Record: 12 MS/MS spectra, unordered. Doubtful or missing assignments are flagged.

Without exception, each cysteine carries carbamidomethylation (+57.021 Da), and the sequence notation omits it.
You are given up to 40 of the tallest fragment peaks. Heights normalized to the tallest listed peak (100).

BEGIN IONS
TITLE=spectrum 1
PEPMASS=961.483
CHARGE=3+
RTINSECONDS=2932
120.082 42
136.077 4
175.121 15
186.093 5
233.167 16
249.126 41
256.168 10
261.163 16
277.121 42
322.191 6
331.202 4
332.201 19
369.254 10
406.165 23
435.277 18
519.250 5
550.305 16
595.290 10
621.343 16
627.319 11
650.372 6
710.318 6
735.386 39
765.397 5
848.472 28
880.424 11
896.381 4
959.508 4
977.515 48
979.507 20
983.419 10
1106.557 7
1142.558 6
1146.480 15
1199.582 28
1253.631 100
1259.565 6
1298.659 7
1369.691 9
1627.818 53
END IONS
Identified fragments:
175.121 y1 +R
650.372 y5
765.397 y6 +D
880.424 y7 +D
1142.558 y9 +YV
1199.582 y10 +G
1298.659 y11 +V
1369.691 y12 +A
1253.631 b12
627.319 b12++
332.201 int(FIA)
120.082 Imm-F
136.077 Imm-Y
Call: [Acetyl]-TSVSRPGSGEPRFIAVGYVDDTQFVR
Posterior probability: 0.90
Other possibilities: -
Backbone bonds with an ion: 9 of 25
Stretches of unproven order: T1-R12, F13-I14, Y18-V19, T22-V25

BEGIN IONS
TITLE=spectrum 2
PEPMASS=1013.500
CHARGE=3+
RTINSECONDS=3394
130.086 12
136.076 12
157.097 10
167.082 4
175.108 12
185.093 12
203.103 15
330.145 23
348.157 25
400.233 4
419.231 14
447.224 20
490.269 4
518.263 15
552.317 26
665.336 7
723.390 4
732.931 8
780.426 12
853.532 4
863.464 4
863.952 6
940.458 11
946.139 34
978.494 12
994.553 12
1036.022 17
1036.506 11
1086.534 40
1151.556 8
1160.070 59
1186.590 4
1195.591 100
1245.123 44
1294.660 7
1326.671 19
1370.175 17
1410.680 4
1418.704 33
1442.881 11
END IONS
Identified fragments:
863.464 y16++
978.494 y18++ +TE
1036.022 y19++ +D
1086.534 y20++ +T
1160.070 y21++ +F
1195.591 y22++ +A
1245.123 y23++ +V
1326.671 y24++ +Y
1370.175 y25++ +S
1418.704 y26++ +P
946.139 y26+++
203.103 b2 +TT
1151.556 y21-NH3++
1186.590 y22-H2O++
185.093 b2-H2O
175.108 a2
330.145 int(PSY-H2O)
348.157 int(PSY)
419.231 int(VAFT)
447.224 int(PSYV)
518.263 int(PSYVA)
136.076 Imm-Y
Call: TTPSYVAFTDTERLIGDAAKNQVAMNPQ
Posterior probability: 0.90
Other possibilities: -
Backbone bonds with an ion: 10 of 27
Stretches of unproven order: T11-E12, R13-Q28

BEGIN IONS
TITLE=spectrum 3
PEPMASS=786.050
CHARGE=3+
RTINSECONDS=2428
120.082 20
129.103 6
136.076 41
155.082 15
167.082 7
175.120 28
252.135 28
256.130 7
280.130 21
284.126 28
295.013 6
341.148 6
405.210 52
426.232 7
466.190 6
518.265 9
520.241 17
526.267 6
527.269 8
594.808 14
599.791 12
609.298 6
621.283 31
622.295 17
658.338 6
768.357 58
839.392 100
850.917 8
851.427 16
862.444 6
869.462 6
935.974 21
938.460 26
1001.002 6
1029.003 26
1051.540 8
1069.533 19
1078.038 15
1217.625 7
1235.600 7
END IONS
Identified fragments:
175.120 y1 +R
405.210 y3 +TE
520.241 y4 +D
621.283 y5 +T
768.357 y6 +F
839.392 y7 +A
938.460 y8 +V
851.427 b8-H2O
518.265 int(PSYVA)
120.082 Imm-F
136.076 Imm-Y
Call: IANDQGNRTTPSYVAFTDTER
Posterior probability: 0.60
Other possibilities: LANDQGNRTTPSYVAFTDTER 0.25

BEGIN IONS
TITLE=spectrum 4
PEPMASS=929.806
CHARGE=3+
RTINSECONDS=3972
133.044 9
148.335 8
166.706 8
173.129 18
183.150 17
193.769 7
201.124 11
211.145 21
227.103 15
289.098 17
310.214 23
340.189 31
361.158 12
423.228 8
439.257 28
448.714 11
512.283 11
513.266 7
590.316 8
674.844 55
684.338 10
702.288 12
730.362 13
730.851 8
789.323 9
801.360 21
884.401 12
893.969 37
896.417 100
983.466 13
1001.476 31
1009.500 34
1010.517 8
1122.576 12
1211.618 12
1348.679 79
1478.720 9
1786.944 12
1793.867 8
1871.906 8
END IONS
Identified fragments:
512.283 y4
684.338 y6 +GD
896.417 y8 +PD
448.714 y8++
1009.500 y9 +L
1122.576 y10 +I
1348.679 y12 +PE
674.844 y12++
1786.944 y16
893.969 y16++
201.124 b2 +SI
361.158 b3 +C
789.323 b7
1001.476 b9 +IV
1211.618 b11 +PI
730.362 y13-H2O++
730.851 y13-NH3++
884.401 b8-H2O
983.466 b9-H2O
173.129 a2
183.150 int(PI-CO)
211.145 int(PI)
227.103 int(EP)
289.098 int(CQ)
310.214 int(IVP)
340.189 int(PEI)
439.257 int(PIVE)
133.044 Imm-C(cam)
Call: SICQQN[Deamidated]GIVPIVEPEILPDGDHDLK
Posterior probability: 0.65
Other possibilities: SICQQ[Deamidated]NGIVPIVEPEILPDGDHDLK 0.10; SICQ[Deamidated]QNGIVPIVEPEILPDGDHDLK 0.10

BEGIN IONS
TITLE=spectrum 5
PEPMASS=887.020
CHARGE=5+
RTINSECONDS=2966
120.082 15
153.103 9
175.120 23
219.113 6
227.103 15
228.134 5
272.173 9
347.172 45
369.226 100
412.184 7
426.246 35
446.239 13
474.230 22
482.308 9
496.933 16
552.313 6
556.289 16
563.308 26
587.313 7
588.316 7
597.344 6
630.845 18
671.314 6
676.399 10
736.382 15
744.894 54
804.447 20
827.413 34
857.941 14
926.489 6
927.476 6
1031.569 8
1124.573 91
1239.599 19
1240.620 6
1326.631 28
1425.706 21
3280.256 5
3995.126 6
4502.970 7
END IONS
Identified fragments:
175.120 y1 +R
272.173 y2 +P
369.226 y3 +P
426.246 y4 +G
563.308 y5 +H
676.399 y6 +L
804.447 y7 +Q
1031.569 y9 +NI
630.845 y12++ +GTA
744.894 y14++ +PM
496.933 y14+++
857.941 y16++ +PE
736.382 y14-NH3++
1326.631 y24-H2O++
227.103 int(PE)
228.134 int(NI)
120.082 Imm-F
Call: PGQKTEFKVDSDDQWGEYSCVFLPEPMGTANIQLHGPPR
Posterior probability: 0.90
Other possibilities: -
Backbone bonds with an ion: 11 of 38
Stretches of unproven order: P1-L23, P24-E25, P26-M27, G28-A30, N31-I32

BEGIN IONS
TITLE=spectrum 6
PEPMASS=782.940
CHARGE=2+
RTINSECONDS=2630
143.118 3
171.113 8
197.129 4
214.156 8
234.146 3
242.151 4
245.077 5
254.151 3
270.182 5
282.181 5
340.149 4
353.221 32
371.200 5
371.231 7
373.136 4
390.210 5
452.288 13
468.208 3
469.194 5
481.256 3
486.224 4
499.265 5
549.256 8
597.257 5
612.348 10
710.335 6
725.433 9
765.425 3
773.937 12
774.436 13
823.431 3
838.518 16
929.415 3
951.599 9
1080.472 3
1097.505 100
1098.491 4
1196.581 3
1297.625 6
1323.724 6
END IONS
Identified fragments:
234.146 y2 +SK
371.200 y3 +H
499.265 y4 +Q
612.348 y5 +L
725.433 y6 +L
838.518 y7 +L
951.599 y8 +I
1323.724 y11 +DEQ
242.151 b2 +QL
486.224 b4 +DE
481.256 y4-H2O
340.149 b3-NH3
468.208 b4-H2O
469.194 b4-NH3
597.257 b5-NH3
710.335 b6-NH3
823.431 b7-NH3
214.156 a2
773.937 precursor-H2O++
774.436 precursor-NH3++
373.136 int(DEQ)
Call: QLDEQILLLQHSK
Posterior probability: 0.99
Other possibilities: -
Backbone bonds with an ion: 9 of 12
Stretches of unproven order: Q1-L2, D3-E4, S12-K13

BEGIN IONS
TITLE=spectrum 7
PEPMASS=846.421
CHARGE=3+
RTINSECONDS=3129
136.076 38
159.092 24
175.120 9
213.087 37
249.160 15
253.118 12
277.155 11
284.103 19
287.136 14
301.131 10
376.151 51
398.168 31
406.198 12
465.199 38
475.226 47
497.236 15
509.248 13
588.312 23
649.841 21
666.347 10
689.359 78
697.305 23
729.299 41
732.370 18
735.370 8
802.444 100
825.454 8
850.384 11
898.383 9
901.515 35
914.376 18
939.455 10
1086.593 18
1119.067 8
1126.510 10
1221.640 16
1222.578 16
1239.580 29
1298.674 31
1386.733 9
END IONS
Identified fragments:
175.120 y1 +R
475.226 y4 +GNE
588.312 y5 +I
689.359 y6 +T
802.444 y7 +I
901.515 y8 +V
1086.593 y10 +GQ
1298.674 y12 +PD
649.841 y12++
1239.580 b11
287.136 y2-NH3
213.087 int(PD)
398.168 int(PDGQ)
406.198 int(YEL)
497.236 int(PDGQV)
136.076 Imm-Y
Call: [Acetyl]-SSSSVEKSYELPDGQVITIGNER
Posterior probability: 0.90
Other possibilities: -
Backbone bonds with an ion: 8 of 22
Stretches of unproven order: S1-L11, P12-D13, G14-Q15, G20-E22

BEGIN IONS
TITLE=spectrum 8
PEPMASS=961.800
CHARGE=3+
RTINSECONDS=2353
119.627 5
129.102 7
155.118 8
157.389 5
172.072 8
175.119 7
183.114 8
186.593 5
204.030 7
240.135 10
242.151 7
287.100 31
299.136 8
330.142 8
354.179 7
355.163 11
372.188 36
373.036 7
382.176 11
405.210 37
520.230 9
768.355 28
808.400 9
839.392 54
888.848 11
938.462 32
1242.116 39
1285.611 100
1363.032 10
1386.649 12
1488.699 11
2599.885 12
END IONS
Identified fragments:
175.119 y1 +R
405.210 y3 +TE
768.355 y6 +FTD
839.392 y7 +A
938.462 y8 +V
1285.611 y11 +PSY
1386.649 y12 +T
Call: GKVEIIANDQGN[Deamidated]RTTPSYVAFTDTER
Posterior probability: 0.30
Other possibilities: GKVEIIANDQ[Deamidated]GNRTTPSYVAFTDTER 0.20; GKVEIIANDQGNRTTPSYVAFTDTER selected as M+1 0.15; GKVEIIAN[Deamidated]DQGNRTTPSYVAFTDTER 0.15

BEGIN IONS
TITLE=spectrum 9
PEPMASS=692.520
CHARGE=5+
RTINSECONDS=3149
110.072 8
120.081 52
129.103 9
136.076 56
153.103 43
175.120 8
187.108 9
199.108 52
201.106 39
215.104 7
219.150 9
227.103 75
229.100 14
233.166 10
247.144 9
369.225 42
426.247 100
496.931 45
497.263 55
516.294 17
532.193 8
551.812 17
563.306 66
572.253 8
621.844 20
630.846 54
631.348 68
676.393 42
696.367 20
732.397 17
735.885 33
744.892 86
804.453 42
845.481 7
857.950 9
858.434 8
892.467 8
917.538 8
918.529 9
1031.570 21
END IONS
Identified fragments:
175.120 y1 +R
369.225 y3 +PP
426.247 y4 +G
563.306 y5 +H
676.393 y6 +L
804.453 y7 +Q
917.538 y8 +I
1031.570 y9 +N
516.294 y9++
551.812 y10++ +A
630.846 y12++ +GT
696.367 y13++ +M
744.892 y14++ +P
496.931 y14+++
857.950 y16++ +PE
621.844 y12-H2O++
735.885 y14-H2O++
199.108 int(PE-CO)
201.106 int(PM-CO)
219.150 int(VF-CO)
227.103 int(PE)
229.100 int(PM)
247.144 int(VF)
572.253 int(PMGTAN)
110.072 Imm-H
120.081 Imm-F
136.076 Imm-Y
497.263 y14+++ isotope
631.348 y12++ isotope
Call: [Acetyl]-DSDDQWGEYSCVFLPEPMGTANIQLHGPPR
Posterior probability: 0.90
Other possibilities: -
Backbone bonds with an ion: 13 of 29
Stretches of unproven order: D1-L14, P15-E16, G19-T20

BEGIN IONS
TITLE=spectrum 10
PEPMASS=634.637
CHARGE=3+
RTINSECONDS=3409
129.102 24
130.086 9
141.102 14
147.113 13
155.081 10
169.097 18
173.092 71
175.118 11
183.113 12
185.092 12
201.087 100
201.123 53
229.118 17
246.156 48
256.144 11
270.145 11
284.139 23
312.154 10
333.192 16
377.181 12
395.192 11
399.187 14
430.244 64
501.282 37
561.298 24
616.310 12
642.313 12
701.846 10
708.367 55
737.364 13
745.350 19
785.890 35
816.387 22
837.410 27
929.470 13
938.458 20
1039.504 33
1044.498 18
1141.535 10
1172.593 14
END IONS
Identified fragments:
147.113 y1 +K
333.192 y2 +W
430.244 y3 +P
501.282 y4 +A
616.310 y5 +D
745.350 y6 +E
816.387 y7 +A
929.470 y8 +L
1044.498 y9 +D
1172.593 y10 +K
701.846 y12++ +TE
737.364 y13++ +A
785.890 y14++ +P
201.087 b2 +AE
129.102 y1-H2O
130.086 y1-NH3
642.313 y11-H2O++
173.092 a2
141.102 int(PA-CO)
169.097 int(PA)
201.123 int(DL-CO)
229.118 int(DL)
256.144 int(PW-CO)
270.145 int(PAT)
284.139 int(PW)
399.187 int(PATE)
Call: AEMPATEKDLAEDAPWK
Posterior probability: 0.99
Other possibilities: -
Backbone bonds with an ion: 14 of 16
Stretches of unproven order: A1-E2, T6-E7

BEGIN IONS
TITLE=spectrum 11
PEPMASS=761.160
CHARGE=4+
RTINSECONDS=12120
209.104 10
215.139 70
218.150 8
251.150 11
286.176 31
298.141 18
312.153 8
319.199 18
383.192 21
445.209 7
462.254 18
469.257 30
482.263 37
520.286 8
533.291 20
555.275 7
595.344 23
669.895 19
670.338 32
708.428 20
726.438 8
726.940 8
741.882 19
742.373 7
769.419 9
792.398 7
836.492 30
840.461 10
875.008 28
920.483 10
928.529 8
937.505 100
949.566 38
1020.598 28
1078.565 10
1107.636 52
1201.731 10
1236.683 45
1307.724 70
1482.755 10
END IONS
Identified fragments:
218.150 y2 +AK
319.199 y3 +T
482.263 y4 +Y
595.344 y5 +L
708.428 y6 +L
836.492 y7 +Q
949.566 y8 +L
1020.598 y9 +A
1107.636 y10 +S
1236.683 y11 +E
1307.724 y12 +A
215.139 int(TL)
286.176 int(TLA)
Call: [Acetyl]-SHPQQMALLDQTKTLAESALQLLYTAK
Posterior probability: 0.90
Other possibilities: -
Backbone bonds with an ion: 11 of 26
Stretches of unproven order: S1-L15, A26-K27

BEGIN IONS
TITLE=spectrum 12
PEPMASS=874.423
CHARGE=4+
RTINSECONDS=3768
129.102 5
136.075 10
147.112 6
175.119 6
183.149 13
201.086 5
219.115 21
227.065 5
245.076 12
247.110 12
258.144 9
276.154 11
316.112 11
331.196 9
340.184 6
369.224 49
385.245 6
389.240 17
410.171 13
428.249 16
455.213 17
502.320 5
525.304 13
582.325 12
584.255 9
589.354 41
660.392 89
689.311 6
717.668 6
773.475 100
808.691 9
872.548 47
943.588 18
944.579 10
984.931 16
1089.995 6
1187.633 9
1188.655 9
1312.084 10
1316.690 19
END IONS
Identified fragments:
147.112 y1 +K
276.154 y2 +E
389.240 y3 +L
502.320 y4 +L
589.354 y5 +S
660.392 y6 +A
773.475 y7 +I
872.548 y8 +V
943.588 y9 +A
1316.690 y12 +EDE
201.086 b2 +AE
984.931 b18++
1312.084 b24++
129.102 y1-H2O
258.144 y2-H2O
227.065 int(ED-H2O)
245.076 int(ED)
316.112 int(DEA)
340.184 int(PIE)
385.245 int(IASL)
455.213 int(N[Deamidated]PIE)
584.255 int(PIEDE)
136.075 Imm-Y
Call: AEQLAEGGRMVYSTCSLN[Deamidated]PIEDEAVIASLLEK
Posterior probability: 0.50
Other possibilities: AEQ[Deamidated]LAEGGRMVYSTCSLNPIEDEAVIASLLEK 0.35

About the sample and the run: Sample species: Homo sapiens. How were the ions fragmented? By HCD.